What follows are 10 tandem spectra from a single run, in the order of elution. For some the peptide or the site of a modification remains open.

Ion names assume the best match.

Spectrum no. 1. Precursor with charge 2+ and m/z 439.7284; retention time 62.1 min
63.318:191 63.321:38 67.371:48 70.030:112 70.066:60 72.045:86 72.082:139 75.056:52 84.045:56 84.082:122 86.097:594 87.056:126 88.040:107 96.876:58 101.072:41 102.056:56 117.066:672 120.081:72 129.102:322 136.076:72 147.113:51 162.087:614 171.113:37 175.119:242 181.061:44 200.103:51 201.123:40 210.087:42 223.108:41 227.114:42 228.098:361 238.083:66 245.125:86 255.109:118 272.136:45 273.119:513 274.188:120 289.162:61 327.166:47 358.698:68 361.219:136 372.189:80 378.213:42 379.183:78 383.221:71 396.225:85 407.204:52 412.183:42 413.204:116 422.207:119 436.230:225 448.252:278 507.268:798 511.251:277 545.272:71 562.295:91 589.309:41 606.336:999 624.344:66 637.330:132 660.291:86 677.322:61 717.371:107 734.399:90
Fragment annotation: {"y1": 175.119, "y2": 289.162, "y3": 436.230, "y4": 507.268, "y5": 606.336, "y6": 734.399, "b2": 273.119, "b3": 372.189, "y2-NH3": 272.136, "y5-NH3": 589.309, "y6-NH3": 717.371, "b2-H2O": 255.109, "a1": 117.066, "a2": 245.125, "int(VA)": 171.113, "Imm-V": 72.082, "Imm-Q-NH3": 84.045, "Imm-N": 87.056, "Imm-Q": 101.072, "Imm-F": 120.081}
Proposed peptide: (+57.02)-SQVAFNR 0.85; else other 0.15
Explained intensity: 46%; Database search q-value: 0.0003

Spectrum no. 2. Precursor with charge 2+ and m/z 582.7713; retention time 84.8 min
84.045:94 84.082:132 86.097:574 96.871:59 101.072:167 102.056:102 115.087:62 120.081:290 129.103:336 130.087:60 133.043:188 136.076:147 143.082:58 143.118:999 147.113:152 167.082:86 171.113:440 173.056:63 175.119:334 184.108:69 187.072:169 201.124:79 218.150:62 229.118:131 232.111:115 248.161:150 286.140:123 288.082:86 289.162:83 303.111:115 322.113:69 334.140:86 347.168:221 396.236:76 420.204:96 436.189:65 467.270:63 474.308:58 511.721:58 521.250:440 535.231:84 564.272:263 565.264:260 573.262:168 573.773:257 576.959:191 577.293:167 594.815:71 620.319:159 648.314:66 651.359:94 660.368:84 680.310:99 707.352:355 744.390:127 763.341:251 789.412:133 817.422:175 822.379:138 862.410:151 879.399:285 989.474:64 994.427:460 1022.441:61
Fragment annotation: {"y1": 175.119, "y2": 289.162, "y3": 420.204, "y4": 521.250, "y5": 620.319, "y6": 707.352, "y7": 822.379, "y8": 879.399, "y9": 994.427, "b2": 171.113, "b3": 286.140, "a2": 143.118, "int(DG)": 173.056, "int(VT)": 201.124, "int(LD)": 229.118, "int(DGD)": 288.082, "Imm-L/I": 86.097}
Proposed peptide: GLDGDSVTMNR 0.99
Explained intensity: 44%; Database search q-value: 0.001

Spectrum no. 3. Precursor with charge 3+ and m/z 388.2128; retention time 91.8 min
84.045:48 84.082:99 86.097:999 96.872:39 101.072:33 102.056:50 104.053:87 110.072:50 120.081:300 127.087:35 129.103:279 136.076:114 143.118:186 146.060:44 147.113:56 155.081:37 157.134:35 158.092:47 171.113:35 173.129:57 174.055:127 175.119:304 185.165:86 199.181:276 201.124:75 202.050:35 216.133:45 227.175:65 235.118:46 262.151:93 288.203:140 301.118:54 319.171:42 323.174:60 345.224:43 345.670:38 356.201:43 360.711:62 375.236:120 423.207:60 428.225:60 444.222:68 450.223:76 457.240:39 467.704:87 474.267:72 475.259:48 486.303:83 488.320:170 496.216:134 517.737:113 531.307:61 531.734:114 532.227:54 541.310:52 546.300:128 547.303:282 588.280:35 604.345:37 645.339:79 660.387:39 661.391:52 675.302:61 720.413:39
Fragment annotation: {"y1": 175.119, "y2": 288.203, "y4": 488.320, "b2": 216.133, "b5": 457.240, "y1-NH3": 158.092, "Imm-K-NH3": 84.082, "Imm-L/I": 86.097}
Proposed peptide: SKGPSW(+31.99)VTLR 0.70; else other 0.30

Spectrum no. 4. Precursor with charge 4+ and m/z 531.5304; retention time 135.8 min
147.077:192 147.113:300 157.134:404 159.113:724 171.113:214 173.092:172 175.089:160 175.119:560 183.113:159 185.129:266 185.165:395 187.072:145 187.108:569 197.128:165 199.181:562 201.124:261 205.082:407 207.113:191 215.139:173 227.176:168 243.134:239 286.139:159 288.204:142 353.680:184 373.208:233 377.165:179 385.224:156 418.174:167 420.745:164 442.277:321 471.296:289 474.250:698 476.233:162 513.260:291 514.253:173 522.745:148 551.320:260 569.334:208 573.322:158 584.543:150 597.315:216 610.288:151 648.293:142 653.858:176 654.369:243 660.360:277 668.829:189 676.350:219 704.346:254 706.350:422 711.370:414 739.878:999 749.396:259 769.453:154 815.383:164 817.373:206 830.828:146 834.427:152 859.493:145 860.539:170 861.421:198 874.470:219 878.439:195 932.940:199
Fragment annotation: no ion series assigned
Proposed peptide: unidentified

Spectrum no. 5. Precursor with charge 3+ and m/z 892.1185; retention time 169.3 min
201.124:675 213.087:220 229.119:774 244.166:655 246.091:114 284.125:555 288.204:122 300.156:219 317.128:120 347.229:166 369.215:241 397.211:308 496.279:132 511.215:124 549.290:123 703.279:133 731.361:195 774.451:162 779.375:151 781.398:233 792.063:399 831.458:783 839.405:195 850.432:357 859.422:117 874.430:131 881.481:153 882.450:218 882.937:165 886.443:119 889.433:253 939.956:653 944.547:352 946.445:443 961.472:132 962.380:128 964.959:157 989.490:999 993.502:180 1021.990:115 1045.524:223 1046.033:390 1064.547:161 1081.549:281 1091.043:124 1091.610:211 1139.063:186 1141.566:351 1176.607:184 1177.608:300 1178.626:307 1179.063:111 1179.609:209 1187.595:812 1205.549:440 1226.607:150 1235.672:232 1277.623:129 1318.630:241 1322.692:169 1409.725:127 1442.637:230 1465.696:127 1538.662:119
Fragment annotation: {"y2": 288.204, "y7": 881.481, "y10": 1277.623, "y13 2+": 781.398, "y15 2+": 889.433, "y16 2+": 939.956, "y17 2+": 989.490, "y18 2+": 1046.033, "y19 2+": 1081.549, "y20 2+": 1139.063, "y21 2+": 1187.595, "y21 3+": 792.063, "b2": 229.119, "b3": 300.156, "b4": 397.211, "a2": 201.124, "a4": 369.215, "int(APD)": 284.125, "int(PDAIV)": 496.279}
Proposed peptide: DLAPDAIVTTDVGQHQMWAAQHLR with an M+1 precursor 0.99
Explained intensity: 43%; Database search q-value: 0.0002

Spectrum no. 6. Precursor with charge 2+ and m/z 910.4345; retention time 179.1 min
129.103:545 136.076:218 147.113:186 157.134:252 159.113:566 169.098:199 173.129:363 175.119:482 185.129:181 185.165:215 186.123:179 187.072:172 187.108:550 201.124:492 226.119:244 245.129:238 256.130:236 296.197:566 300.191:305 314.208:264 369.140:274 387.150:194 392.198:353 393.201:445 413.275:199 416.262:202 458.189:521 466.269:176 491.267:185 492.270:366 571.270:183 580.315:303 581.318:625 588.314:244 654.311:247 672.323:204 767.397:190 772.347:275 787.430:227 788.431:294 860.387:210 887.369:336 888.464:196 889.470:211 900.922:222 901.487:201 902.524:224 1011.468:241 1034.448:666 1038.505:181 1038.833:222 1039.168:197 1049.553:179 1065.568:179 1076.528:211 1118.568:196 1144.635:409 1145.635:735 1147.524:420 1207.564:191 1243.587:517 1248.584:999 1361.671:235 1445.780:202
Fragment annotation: {"y1": 175.119, "y7": 772.347, "y8": 887.369, "y9": 1034.448, "y10": 1147.524, "y11": 1248.584, "y12": 1361.671, "b4": 387.150, "b5": 458.189, "b6": 571.270, "b7": 672.323, "b4-H2O": 369.140, "b7-H2O": 654.311, "b8-H2O": 767.397, "prec-H2O 2+": 900.922}
Proposed peptide: N(+0.98)GVDAITLFDASAHAC(+57.02)R with an M+1 precursor 0.90
Explained intensity: 28%

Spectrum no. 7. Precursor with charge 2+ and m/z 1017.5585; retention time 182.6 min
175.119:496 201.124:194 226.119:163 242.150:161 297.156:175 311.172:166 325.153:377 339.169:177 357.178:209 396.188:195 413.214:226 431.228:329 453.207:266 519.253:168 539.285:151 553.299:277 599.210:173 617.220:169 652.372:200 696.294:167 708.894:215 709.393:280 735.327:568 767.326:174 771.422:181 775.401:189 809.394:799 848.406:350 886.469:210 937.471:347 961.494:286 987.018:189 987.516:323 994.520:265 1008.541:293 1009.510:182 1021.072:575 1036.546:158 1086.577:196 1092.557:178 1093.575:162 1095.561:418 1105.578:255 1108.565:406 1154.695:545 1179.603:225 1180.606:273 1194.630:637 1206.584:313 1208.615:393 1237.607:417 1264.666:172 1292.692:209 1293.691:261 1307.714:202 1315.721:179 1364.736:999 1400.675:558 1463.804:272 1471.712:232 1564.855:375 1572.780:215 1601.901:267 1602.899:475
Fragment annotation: {"y1": 175.119, "y7": 809.394, "y8": 994.520, "y9": 1095.561, "y10": 1194.630, "y11": 1307.714, "y12": 1364.736, "y13": 1463.804, "y14": 1564.855, "b4": 357.178, "b4-H2O": 339.169, "b6-H2O": 553.299, "b7-H2O": 652.372, "b8-H2O": 709.393, "a2": 201.124, "int(GAL)": 242.150}
Proposed peptide: EVGALTVGIVTK(+57.02)PFGFEGR 0.75; else other 0.25

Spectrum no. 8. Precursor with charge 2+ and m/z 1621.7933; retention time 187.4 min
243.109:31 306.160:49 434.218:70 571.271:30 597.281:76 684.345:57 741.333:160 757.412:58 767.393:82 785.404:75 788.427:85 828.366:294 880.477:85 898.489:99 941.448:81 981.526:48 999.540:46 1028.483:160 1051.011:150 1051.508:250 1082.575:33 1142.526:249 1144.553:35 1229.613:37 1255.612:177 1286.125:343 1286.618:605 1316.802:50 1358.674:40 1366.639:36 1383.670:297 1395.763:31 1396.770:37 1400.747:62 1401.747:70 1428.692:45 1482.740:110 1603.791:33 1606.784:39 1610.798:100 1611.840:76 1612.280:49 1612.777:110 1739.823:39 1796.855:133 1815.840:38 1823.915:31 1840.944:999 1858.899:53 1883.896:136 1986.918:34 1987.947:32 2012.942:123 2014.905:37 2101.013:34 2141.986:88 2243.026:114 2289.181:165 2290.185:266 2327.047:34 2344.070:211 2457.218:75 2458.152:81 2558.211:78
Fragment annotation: {"y2": 306.160, "y3": 434.218, "y4": 597.281, "y6": 741.333, "y7": 828.366, "y8": 941.448, "y9": 1028.483, "y10": 1142.526, "y11": 1255.612, "y12": 1383.670, "y13": 1482.740, "y14": 1610.798, "y15": 1739.823, "y16": 1796.855, "y17": 1883.896, "y18": 2012.942, "y19": 2141.986, "y20": 2243.026, "y21": 2344.070, "b6": 571.271, "b8": 785.404, "b9": 898.489, "b10": 999.540, "b12": 1229.613, "b13": 1358.674, "b18": 1858.899, "y12-NH3": 1366.639, "y21-NH3": 2327.047, "b8-H2O": 767.393, "b9-H2O": 880.477, "b10-H2O": 981.526, "b11-H2O": 1082.575, "a8": 757.412, "prec-H2O 2+": 1612.280, "prec-NH3 2+": 1612.777}
Proposed peptide: LASDSPLTLTTEESGEQVQLNSLSGSYQMR with an M+1 precursor 0.99
Explained intensity: 48%; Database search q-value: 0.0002

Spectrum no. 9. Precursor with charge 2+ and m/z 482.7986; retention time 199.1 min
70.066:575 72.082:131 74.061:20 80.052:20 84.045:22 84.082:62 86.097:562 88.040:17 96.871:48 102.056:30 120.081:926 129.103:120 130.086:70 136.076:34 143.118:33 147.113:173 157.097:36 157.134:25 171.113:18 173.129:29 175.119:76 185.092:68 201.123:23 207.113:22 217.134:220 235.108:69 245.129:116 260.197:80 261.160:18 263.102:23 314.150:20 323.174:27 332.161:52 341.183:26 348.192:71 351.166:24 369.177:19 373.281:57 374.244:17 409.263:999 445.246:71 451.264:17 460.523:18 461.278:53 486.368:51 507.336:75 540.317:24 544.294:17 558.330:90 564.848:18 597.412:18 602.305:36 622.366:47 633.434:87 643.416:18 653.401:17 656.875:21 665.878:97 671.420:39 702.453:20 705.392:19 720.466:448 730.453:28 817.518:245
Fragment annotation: {"y1": 147.113, "y2": 260.197, "y3": 373.281, "y4": 486.368, "y5": 633.434, "y6": 720.466, "y7": 817.518, "y7 2+": 409.263, "b2": 245.129, "b3": 332.161, "b6": 705.392, "y1-H2O": 129.103, "y1-NH3": 130.086, "y6-H2O": 702.453, "b3-H2O": 314.150, "a2": 217.134, "int(PS-CO)": 157.097, "int(PS)": 185.092, "int(SF-CO)": 207.113, "int(SF)": 235.108, "int(FL)": 261.160, "int(SFL)": 348.192, "int(FLL)": 374.244, "int(PSFL)": 445.246, "int(SFLL)": 461.278, "int(PSFLL)": 558.330, "Imm-P": 70.066, "Imm-K-NH3": 84.082, "Imm-L/I": 86.097, "Imm-F": 120.081}
Proposed peptide: FPSFLLLK 0.99
Explained intensity: 83%; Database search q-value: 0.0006

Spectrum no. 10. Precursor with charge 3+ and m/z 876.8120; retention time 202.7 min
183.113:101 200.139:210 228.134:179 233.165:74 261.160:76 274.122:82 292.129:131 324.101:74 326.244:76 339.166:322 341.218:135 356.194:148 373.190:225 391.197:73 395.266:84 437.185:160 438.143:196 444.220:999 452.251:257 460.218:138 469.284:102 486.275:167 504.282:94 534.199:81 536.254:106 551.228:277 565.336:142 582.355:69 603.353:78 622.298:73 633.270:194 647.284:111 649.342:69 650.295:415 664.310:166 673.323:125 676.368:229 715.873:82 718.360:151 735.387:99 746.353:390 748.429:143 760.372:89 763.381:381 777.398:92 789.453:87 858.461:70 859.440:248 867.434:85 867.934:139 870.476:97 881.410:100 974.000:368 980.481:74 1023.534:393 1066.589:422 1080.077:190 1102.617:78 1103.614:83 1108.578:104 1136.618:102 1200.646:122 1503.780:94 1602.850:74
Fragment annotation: {"y4": 444.220, "y10": 1066.589, "y19 2+": 974.000, "y20 2+": 1023.534, "y21 2+": 1080.077, "y22 2+": 1136.618, "y23 2+": 1200.646, "b2": 228.134, "b3": 356.194, "b5": 582.355, "b3-NH3": 339.166, "b4-NH3": 452.251, "b5-NH3": 565.336, "b14-H2O 2+": 715.873, "a2": 200.139, "prec-H2O 3+": 870.476, "int(LLV)": 326.244, "int(VQL)": 341.218, "int(LPLA)": 395.266}
Proposed peptide: QVQLLVGSQEGTAHLPLAILDPGDR with an M+1 precursor 0.90
Explained intensity: 41%; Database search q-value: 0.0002

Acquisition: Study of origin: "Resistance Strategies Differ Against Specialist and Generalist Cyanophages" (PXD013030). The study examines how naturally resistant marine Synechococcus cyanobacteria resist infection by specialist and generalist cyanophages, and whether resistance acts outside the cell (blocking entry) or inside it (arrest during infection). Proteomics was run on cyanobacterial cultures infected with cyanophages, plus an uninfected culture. The sample: organism: Synechococcus; treatment: cyanophage infection. The proteins were cleaved with trypsin. Instrument used: Q Exactive. Fragmentation used: HCD.